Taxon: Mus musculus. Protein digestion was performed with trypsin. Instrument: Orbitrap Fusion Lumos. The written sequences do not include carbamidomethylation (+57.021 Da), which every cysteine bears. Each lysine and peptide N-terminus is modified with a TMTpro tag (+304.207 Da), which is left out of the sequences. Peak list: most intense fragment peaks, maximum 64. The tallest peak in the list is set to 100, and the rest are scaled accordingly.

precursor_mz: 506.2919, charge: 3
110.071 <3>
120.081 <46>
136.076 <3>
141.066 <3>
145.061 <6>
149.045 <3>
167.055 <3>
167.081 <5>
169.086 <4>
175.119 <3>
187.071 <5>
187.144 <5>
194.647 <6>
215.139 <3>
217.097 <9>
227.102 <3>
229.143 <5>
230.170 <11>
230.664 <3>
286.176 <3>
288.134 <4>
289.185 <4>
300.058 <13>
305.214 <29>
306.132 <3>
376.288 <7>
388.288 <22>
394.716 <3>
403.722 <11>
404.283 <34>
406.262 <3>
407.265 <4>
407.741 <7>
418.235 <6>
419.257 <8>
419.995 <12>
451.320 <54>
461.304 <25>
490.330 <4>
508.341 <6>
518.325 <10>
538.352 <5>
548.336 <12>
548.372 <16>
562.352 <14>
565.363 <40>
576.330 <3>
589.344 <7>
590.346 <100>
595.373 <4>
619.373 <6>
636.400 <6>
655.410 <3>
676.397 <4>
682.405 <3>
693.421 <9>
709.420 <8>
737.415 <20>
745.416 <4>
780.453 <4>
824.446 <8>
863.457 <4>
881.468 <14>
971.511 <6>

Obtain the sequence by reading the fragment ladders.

The precursor at m/z 506.2919, charge 3+, has a neutral mass of 1515.854 Da.

y series, C-terminal end first, starting from the mass of water plus a proton (19.018):
y1 451.320: +432.302 = K(+304.21)
y2 565.363: +114.043 = N
y3 636.400: +71.037 = A
y4 693.421: +57.021 = G
y5 780.453: +87.032 = S
Subtracting the last y ion from MH+: 736.41 = an unresolved gap

The b series is read from the N-terminus and starts from a proton (1.007):
b1 404.283: +403.276 = V with the terminal +304.21
b2 461.304: +57.021 = G
b3 590.346: +129.042 = E
b4 737.415: +147.069 = F
b5 824.446: +87.031 = S
b6 881.468: +57.022 = G
MH+ less water exceeds the last b ion by 617.38, corresponding to an unresolved gap

The match is VGEFSGANK (calculated mass 1515.854 Da).

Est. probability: 0.99
Annotation:
- 451.320: y1
- 565.363: y2
- 636.400: y3
- 693.421: y4
- 780.453: y5
- 404.283: b1
- 461.304: b2
- 590.346: b3
- 737.415: b4
- 824.446: b5
- 881.468: b6
- 548.336: y2-17
- 619.373: y3-17
- 676.397: y4-17
- 863.457: b6-18
- 376.288: a1
- 562.352: a3
- 709.420: a4
- 145.061: internal SG
- 187.071: internal GE
- 120.081: immonium F
- 305.214: whole tag